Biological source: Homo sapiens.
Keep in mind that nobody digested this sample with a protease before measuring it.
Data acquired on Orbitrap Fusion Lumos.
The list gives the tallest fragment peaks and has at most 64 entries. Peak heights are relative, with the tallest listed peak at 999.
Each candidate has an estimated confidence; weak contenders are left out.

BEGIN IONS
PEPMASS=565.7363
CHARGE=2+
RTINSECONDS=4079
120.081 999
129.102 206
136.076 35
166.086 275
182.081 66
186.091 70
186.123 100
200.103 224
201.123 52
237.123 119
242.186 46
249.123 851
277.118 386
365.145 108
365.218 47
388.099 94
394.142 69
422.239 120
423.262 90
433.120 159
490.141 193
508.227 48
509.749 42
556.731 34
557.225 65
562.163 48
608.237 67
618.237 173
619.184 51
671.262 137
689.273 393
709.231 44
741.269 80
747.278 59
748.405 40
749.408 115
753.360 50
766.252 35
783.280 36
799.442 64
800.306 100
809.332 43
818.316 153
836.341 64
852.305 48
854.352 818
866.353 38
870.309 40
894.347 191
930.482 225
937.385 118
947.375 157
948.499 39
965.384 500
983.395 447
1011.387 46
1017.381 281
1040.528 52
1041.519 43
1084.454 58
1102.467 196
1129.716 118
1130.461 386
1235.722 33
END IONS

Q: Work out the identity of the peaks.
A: 166.086 = y1, 237.123 = y2, 365.218 = y3, 422.239 = y4, 854.352 = y8, 983.395 = y9, 277.118 = b2, 709.231 = b6, 766.252 = b7, 894.347 = b8, 965.384 = b9, 836.341 = y8-H2O, 947.375 = b9-H2O, 249.123 = a2, 866.353 = a8, 937.385 = a9, 556.731 = prec-H2O 2+, 557.225 = prec-NH3 2+, 1130.461 = prec, 186.123 = internal GK, 433.120 = internal CPEC, 120.081 = immonium F

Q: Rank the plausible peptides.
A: FECPECGKAF - very strong

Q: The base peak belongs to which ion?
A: Identity of m/z 120.081: immonium F - the immonium ion of phenylalanine.

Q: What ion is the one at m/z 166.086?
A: m/z 166.086 is labelled y1, which refers to the last residue (F), charge 1+.